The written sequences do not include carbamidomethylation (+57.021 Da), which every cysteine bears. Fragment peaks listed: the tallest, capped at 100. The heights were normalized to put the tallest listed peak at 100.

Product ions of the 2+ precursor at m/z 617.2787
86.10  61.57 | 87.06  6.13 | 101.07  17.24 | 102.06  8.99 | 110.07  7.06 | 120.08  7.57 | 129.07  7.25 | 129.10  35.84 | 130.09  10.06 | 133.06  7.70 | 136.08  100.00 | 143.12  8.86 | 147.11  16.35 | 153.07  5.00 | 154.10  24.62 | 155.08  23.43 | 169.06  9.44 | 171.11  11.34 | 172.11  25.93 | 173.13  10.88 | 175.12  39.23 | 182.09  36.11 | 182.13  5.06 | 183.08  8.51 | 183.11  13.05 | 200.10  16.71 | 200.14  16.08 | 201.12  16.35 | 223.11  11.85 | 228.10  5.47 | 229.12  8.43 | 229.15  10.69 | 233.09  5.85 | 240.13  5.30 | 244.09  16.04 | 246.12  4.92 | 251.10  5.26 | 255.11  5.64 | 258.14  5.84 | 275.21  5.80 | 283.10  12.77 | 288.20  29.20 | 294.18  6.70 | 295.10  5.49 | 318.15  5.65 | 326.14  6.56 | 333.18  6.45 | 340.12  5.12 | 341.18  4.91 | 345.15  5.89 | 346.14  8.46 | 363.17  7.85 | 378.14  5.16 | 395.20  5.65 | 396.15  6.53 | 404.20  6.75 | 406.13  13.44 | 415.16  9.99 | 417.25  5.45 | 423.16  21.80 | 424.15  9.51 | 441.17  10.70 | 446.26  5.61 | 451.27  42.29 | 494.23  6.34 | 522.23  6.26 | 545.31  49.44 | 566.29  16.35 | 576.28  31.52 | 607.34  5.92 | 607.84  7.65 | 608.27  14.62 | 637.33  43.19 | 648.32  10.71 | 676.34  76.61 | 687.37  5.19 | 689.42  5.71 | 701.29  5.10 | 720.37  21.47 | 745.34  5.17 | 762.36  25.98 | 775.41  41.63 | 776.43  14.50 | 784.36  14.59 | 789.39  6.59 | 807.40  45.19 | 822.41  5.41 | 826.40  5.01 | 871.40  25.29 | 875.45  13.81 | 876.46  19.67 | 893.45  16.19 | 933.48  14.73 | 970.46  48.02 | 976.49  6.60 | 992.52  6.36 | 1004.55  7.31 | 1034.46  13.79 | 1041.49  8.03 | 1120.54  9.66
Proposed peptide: QAYSM[Oxidation]ADYLR
Conf.: 90%
Close rivals: -
Precursor mass error: -5.4 ppm
Intensity explained: 40%
Bonds covered: 8 of 9
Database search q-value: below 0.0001
Measured neutral mass: 1232.543 Da
Residues whose order the peaks leave open: Q1-A2
Fragment assignments: y1 (175.12), y2 (288.20), y3 (451.27), y4 (566.29), y5 (637.33), y6 (784.36), y7 (871.40), y8 (1034.46), b2 (200.10), b3 (363.17), y6-CH4SO (720.37), y7-CH4SO (807.40), y8-CH4SO (970.46), b2-H2O (182.09), b2-NH3 (183.08), b3-H2O (345.15), b3-NH3 (346.14), a1 (101.07), a2 (172.11), imm(L/I) (86.10), imm(Y) (136.08)

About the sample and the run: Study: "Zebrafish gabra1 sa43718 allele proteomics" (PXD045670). In terms of species, the sample is from Danio rerio. The sample: material: whole brain homogenate. The enzyme used for digestion was trypsin. Spectra were acquired on Q Exactive.